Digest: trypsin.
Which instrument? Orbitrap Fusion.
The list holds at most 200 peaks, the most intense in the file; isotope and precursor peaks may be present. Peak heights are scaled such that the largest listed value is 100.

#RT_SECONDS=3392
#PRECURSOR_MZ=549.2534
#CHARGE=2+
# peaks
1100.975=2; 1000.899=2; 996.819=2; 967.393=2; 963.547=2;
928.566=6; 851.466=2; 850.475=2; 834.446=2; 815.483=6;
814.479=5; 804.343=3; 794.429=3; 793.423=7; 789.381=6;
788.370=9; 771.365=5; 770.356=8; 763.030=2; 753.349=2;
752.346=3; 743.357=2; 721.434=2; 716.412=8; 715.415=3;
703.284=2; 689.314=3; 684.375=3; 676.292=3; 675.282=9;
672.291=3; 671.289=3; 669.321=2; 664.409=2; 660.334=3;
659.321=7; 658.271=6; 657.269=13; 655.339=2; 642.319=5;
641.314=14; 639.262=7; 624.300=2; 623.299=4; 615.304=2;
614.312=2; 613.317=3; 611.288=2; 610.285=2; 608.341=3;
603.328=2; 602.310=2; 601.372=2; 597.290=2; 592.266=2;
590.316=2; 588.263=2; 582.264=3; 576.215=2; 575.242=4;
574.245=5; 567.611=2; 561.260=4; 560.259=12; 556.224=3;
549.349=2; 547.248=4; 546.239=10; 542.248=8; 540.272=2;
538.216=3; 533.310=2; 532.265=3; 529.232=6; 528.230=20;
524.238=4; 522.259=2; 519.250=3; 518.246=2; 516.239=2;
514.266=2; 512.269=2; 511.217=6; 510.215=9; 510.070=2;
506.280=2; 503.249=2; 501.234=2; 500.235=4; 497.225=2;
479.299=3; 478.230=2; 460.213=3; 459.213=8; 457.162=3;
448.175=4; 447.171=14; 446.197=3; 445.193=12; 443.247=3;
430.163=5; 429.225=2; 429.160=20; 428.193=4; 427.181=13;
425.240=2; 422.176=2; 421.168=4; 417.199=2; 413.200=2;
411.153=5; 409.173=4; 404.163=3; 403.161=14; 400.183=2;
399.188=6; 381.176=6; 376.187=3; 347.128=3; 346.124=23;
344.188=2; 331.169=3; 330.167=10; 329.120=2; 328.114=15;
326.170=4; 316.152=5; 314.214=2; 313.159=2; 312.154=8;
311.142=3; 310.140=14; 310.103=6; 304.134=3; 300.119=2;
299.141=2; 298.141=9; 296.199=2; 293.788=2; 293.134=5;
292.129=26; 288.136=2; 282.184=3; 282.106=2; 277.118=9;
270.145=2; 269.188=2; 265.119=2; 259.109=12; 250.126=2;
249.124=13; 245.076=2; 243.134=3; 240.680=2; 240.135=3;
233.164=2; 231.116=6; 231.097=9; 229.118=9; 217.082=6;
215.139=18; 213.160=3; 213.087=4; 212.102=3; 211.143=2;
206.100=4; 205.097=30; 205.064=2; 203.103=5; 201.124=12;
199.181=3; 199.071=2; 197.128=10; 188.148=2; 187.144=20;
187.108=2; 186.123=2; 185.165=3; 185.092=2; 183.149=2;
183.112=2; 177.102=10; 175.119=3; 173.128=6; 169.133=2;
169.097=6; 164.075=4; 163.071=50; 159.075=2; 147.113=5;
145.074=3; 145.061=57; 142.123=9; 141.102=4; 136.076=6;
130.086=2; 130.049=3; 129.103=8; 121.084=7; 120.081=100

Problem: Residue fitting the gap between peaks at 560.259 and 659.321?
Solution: The gap comes to 99.062. The residue that fits is valine (V), residue mass 99.068.

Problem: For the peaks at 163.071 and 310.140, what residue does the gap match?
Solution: The residue matching the gap of 147.069 is phenylalanine (F), residue mass 147.068.

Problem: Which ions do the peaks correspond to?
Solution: [(163.071, "y2 +GS"), (310.140, "y3 +F"), (215.139, "b2 +IT"), (344.188, "b3 +E"), (459.213, "b4 +D"), (560.259, "b5 +T"), (659.321, "b6 +V"), (788.370, "b7 +E"), (145.061, "y2-H2O"), (292.129, "y3-H2O"), (421.168, "y4-H2O"), (197.128, "b2-H2O"), (326.170, "b3-H2O"), (542.248, "b5-H2O"), (641.314, "b6-H2O"), (770.356, "b7-H2O"), (187.144, "a2"), (532.265, "a5"), (298.141, "DTV-H2O internal"), (312.154, "TVE-H2O internal"), (316.152, "DTV internal"), (328.114, "TED-H2O internal"), (330.167, "TVE internal"), (346.124, "TED internal"), (376.187, "VEF internal"), (445.193, "EDTV internal"), (447.171, "TEDT internal"), (120.081, "Imm-F"), (121.084, "Imm-F+i"), (164.075, "y2+i"), (188.148, "a2+i"), (293.134, "y3-H2O+i"), (299.141, "DTV-H2O internal+i"), (311.142, "y3+i"), (313.159, "TVE-H2O internal+i"), (329.120, "TED-H2O internal+i"), (331.169, "TVE internal+i"), (347.128, "TED internal+i"), (446.197, "EDTV internal+i"), (448.175, "TEDT internal+i"), (460.213, "b4+i"), (561.260, "b5+i"), (642.319, "b6-H2O+i"), (771.365, "b7-H2O+i"), (789.381, "b7+i")]

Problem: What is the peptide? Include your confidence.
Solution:
1. ITEDTVEFGS, 99%

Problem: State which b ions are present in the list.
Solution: b2, b3, b4, b5, b6 and b7.

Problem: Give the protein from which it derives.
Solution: ATP-binding cassette sub-family D member 3 (Abcd3, P55096), residues 650 to 659.

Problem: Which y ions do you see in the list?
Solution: y2 and y3.

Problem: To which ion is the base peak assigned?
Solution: You are looking at Imm-F at m/z 120.081, which corresponds to the immonium ion of phenylalanine.